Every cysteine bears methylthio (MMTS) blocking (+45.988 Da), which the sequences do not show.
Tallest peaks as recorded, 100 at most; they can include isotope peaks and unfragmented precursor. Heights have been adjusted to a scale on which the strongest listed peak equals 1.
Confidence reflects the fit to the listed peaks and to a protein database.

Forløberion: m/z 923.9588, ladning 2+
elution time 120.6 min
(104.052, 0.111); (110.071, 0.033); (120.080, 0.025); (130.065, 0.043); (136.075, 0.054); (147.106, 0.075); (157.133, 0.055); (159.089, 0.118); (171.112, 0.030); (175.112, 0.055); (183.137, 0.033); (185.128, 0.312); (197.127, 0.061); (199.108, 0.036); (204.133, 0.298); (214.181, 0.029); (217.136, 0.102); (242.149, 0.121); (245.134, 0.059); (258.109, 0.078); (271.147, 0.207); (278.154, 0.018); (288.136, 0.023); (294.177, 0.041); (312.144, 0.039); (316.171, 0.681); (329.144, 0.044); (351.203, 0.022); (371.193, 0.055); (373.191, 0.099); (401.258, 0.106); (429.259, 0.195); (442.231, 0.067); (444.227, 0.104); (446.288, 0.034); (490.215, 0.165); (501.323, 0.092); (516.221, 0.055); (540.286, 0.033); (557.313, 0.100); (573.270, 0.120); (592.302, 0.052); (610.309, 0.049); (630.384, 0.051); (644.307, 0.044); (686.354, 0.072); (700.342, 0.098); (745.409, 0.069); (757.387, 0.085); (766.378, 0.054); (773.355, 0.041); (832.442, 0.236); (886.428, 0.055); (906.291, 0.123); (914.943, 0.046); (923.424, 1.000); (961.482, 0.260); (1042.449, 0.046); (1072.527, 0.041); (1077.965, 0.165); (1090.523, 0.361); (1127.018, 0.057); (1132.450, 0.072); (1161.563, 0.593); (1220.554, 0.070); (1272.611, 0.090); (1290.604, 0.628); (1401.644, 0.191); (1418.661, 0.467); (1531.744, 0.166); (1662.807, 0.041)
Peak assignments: b3 = 316.171, y12 = 1290.604, y11 = 1161.563, y13 = 1418.661, y10 = 1090.523, b2 = 185.128, y2 = 204.133, y9 = 961.482, y8 = 832.442, b4 = 429.259, y13-NH3 = 1401.644, y14 = 1531.744, int. LQ = 242.149, immonium M = 104.052, a4 = 401.258, int. AMLQ = 444.227, b5 = 557.313, int. MLQ = 373.191, y12-H2O = 1272.611, b7 = 757.387, int. QE = 258.109, b6 = 686.354, y7 = 745.409, int. LQEA = 442.231, int. LQE = 371.193, b8 = 886.428, a2 = 157.133, y14^2 = 766.378, y6 = 630.384, prec-H2O^2 = 914.943, int. QEA = 329.144, y10-H2O = 1072.527, y15 = 1662.807, b5-NH3 = 540.286, int. LG = 171.112
Potential peptides:
- IAMLQEAEESDEALLGK (very strong, 99%)
Precursor mass error: +0.0 ppm; Matched intensity: 64%; Bond coverage: 11 of 16; Precursor neutral mass: 1845.903 Da; Residues whose order the peaks leave open: I1-A2, E12-L15, G16-K17

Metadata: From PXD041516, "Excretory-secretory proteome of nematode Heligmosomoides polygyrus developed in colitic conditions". Sample: Heligmosomoides polygyrus bakeri. Experimental condition: material: excretory-secretory products; time: L4 stage (6 days post infection). Proteins were subjected to digestion with trypsin. Spectrometer: LTQ Orbitrap Elite.